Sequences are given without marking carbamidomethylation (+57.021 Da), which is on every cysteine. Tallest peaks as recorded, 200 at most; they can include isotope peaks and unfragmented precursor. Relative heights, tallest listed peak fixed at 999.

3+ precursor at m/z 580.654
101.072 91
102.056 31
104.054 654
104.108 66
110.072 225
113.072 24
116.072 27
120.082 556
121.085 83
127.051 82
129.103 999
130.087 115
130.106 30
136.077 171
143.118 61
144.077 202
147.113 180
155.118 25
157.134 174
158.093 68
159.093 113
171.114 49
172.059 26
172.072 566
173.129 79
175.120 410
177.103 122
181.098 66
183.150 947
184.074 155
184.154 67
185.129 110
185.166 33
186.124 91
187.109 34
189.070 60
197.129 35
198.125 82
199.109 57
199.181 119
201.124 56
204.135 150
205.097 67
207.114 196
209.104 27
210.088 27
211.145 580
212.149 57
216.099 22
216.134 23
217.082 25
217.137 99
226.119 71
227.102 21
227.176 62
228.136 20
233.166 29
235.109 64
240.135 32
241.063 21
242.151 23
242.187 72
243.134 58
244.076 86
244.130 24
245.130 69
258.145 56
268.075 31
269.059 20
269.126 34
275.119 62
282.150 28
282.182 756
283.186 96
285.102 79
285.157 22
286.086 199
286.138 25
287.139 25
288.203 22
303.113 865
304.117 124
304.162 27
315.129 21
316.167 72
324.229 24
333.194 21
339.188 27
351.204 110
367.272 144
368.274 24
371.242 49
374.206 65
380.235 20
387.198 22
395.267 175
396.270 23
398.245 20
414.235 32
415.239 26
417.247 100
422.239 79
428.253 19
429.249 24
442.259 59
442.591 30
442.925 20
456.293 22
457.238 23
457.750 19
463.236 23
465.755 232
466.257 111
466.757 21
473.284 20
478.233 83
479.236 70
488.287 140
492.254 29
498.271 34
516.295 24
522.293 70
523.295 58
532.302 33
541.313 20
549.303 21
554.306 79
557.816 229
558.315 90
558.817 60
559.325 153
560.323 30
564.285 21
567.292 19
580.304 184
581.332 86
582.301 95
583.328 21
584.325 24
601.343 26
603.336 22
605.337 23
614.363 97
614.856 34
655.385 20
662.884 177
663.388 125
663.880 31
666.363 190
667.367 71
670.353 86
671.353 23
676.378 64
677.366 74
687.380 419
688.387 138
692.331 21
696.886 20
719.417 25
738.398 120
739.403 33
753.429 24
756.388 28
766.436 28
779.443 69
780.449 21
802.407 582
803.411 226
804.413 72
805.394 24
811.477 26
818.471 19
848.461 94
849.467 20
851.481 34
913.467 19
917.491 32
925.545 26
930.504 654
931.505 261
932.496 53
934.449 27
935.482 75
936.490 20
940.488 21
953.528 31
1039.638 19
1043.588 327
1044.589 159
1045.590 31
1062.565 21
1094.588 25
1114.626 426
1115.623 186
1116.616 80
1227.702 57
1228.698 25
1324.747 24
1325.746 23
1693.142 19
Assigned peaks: 101.072: imm(Q), 102.056: imm(E), 104.054: imm(M), 144.077: a2, 157.134: internal IA-CO, 158.093: y1-NH3, 172.072: b2, 175.120: y1, 183.150: internal LP-CO, 184.154: internal LP-CO 13C, 185.129: internal IA, 189.070: internal GM, 211.145: internal LP, 212.149: internal LP 13C, 216.134: internal KD-CO, 242.187: internal IK, 243.134: internal LE, 244.130: internal KD, 275.119: a3, 282.182: internal PIA, 283.186: internal PIA 13C, 285.102: b3-H2O, 286.086: b3-NH3, 303.113: b3, 304.117: b3 13C, 304.162: y2, 315.129: internal DQA, 324.229: internal LPI, 395.267: internal LPIA, 396.270: internal LPIA 13C, 417.247: y3, 428.253: internal AIKD, 457.238: y8-NH3^2, 465.755: y8^2, 466.257: y8^2 13C, 466.757: y8^2 13C2, 488.287: y4, 522.293: y9^2, 541.313: y5-H2O, 549.303: y10-NH3^2, 557.816: y10^2, 558.315: y10^2 13C, 558.817: y10^2 13C2, 559.325: y5, 560.323: y5 13C, 614.363: y11^2, 662.884: y12^2, 663.388: y12^2 13C, 670.353: y6-NH3, 671.353: y6-NH3 13C, 687.380: y6, 688.387: y6 13C, 802.407: y7, 803.411: y7 13C, 804.413: y7 13C2, 930.504: y8, 931.505: y8 13C, 1043.588: y9, 1044.589: y9 13C, 1045.590: y9 13C2, 1114.626: y10, 1115.623: y10 13C, 1227.702: y11, 1228.698: y11 13C
Suggested sequence: NGMLPIAIKDQAALER
Match confidence: 99%
Lower-ranked matches: none
Modifications: none | Monoisotopic mass: 1738.9400 Da | Bonds covered: 14 of 15 | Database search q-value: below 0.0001 | Measured neutral mass: 1738.940 Da | Stretches of unproven order: N1-G2

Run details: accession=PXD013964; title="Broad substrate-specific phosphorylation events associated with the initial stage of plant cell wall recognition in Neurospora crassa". organism=Neurospora crassa. Proteins were subjected to digestion with trypsin. Run on Q Exactive.